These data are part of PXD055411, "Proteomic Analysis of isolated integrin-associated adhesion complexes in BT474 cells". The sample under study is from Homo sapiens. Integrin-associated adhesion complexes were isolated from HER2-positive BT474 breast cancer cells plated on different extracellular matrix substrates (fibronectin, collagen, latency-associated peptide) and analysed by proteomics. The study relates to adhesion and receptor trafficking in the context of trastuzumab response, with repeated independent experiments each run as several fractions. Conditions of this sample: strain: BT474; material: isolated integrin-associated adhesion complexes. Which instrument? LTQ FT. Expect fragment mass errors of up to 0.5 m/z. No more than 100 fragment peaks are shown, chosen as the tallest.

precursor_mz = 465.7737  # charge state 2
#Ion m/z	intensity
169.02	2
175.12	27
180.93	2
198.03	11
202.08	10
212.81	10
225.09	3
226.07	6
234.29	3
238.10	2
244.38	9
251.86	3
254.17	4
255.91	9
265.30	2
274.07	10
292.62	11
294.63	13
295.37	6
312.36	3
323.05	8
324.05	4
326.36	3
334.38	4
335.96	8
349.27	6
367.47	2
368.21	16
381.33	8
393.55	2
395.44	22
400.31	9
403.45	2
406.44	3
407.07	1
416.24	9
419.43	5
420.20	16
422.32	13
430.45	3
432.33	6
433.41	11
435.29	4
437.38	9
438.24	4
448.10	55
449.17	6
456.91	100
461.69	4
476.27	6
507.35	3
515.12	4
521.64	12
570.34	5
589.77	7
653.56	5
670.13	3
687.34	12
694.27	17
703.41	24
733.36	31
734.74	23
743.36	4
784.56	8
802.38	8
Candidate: QVLAAK(+15.99)ER [0.60]
Annotated peaks: [(175.12, "y1"), (448.10, "y3"), (449.17, "y3 13C"), (456.91, "parent-H2O^2"), (703.41, "y6"), (784.56, "y7-H2O"), (802.38, "y7")]